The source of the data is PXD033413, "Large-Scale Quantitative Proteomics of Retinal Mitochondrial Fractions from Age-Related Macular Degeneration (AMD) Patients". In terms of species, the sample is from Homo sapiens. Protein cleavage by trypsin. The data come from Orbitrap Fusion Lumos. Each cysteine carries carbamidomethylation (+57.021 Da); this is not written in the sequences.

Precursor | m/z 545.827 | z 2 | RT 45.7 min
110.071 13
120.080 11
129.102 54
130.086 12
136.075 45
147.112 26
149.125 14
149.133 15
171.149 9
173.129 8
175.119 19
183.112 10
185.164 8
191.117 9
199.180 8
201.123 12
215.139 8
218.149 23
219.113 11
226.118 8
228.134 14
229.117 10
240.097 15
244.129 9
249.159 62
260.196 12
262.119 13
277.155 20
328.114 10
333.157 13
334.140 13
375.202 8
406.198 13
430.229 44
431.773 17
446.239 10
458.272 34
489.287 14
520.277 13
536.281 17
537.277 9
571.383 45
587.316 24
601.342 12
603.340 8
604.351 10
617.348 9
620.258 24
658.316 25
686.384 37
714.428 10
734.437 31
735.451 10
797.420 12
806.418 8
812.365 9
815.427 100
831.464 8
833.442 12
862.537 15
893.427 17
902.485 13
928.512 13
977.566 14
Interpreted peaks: y1 +K = 147.112 | y2 +L = 260.196 | y5 +PTL = 571.383 | y6 +Y = 734.437 | y7 +K = 862.537 | y7^2 = 431.773 | y8 +D = 977.566 | y8^2 = 489.287 | b2 +LD = 229.117 | b4 +KY = 520.277 | b7 +PTL = 831.464 | y1-H2O = 129.102 | y1-NH3 = 130.086 | a2 = 201.123 | imm Y = 136.075
Potential peptides:
1. LDKYPTLLK (99%)
Formula: C52H87N11O14
Calculated monoisotopic mass: 1089.6434 Da
Explained intensity: 28%
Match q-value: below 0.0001
Source protein: Rho guanine nucleotide exchange factor 7 (ARHGEF7, Q14155)
Protein's organism: Homo sapiens
Order not fixed by the main ion series: P5-L7
Another precursor seems to contribute: YLEVEPVSR, 2+, precursor 546.29. Ions: y1 = 175.119 | b2 = 277.155 | b3 = 406.198 | y4 = 458.272 | y5 = 587.316 | y6 = 686.384 | y7 = 815.427 | y8 = 928.512